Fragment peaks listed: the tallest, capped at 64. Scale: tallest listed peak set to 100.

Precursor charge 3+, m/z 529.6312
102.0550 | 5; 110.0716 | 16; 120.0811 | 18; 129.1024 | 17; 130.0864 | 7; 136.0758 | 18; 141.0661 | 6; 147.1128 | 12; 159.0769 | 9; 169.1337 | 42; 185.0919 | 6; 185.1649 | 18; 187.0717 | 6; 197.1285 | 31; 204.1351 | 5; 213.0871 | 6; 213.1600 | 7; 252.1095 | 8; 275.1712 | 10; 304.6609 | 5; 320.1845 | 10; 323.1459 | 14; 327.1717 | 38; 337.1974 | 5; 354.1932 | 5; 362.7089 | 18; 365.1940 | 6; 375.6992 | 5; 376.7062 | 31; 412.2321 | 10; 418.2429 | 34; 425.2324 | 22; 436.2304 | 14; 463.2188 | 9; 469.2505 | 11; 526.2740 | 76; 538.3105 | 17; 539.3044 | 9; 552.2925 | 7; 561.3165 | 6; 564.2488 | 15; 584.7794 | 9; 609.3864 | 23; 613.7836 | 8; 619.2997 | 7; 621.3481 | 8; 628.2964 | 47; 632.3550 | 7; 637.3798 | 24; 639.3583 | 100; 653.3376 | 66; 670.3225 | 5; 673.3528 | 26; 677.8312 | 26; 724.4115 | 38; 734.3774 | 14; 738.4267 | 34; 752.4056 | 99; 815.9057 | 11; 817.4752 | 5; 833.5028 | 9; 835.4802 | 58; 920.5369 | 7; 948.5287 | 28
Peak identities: [(147.1128, "y_1"), (204.1351, "y_2"), (275.1712, "y_3"), (412.2321, "y_4"), (469.2505, "y_5"), (526.2740, "y_6"), (639.3583, "y_7"), (320.1845, "y_7²⁺"), (738.4267, "y_8"), (835.4802, "y_9"), (418.2429, "y_9²⁺"), (213.0871, "b_2"), (653.3376, "b_6"), (327.1717, "b_6²⁺"), (752.4056, "b_7"), (376.7062, "b_7²⁺"), (425.2324, "b_8²⁺"), (948.5287, "b_9"), (129.1024, "y_1-H2O"), (130.0864, "y_1-NH3"), (185.0919, "a_2"), (724.4115, "a_7"), (920.5369, "a_9"), (169.1337, "VP-CO internal"), (185.1649, "VI-CO internal"), (197.1285, "VP internal"), (213.1600, "VI internal"), (252.1095, "GGH internal"), (323.1459, "GGHA internal"), (365.1940, "IGGH internal"), (538.3105, "PARVN internal"), (561.3165, "PVIGGH internal"), (637.3798, "PARVNV internal"), (110.0716, "imm(H)")]
Proposed peptide: DPARVNVPVIGGHAGK 0.99
Molecular formula: C69H115N23O20
Monoisotopic mass: 1585.8689 Da
Precursor mass error: +1.8 ppm
Matched intensity: 72%
Backbone bonds with an ion: 11 of 15
Protein: Malate dehydrogenase, mitochondrial (Mdh2, P08249)
Taxon: Mus musculus
Order taken from the database: D1-P2, A3-N6

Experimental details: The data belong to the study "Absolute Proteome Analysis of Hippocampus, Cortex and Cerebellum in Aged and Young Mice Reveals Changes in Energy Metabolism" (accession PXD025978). This sample is of Mus musculus origin. Sample details: strain: C57BL/10J; extract: SDS lysate, MED FASP LysC and trypsin digest. Digestion of the proteins employed trypsin. Instrument: Q Exactive HF, HCD.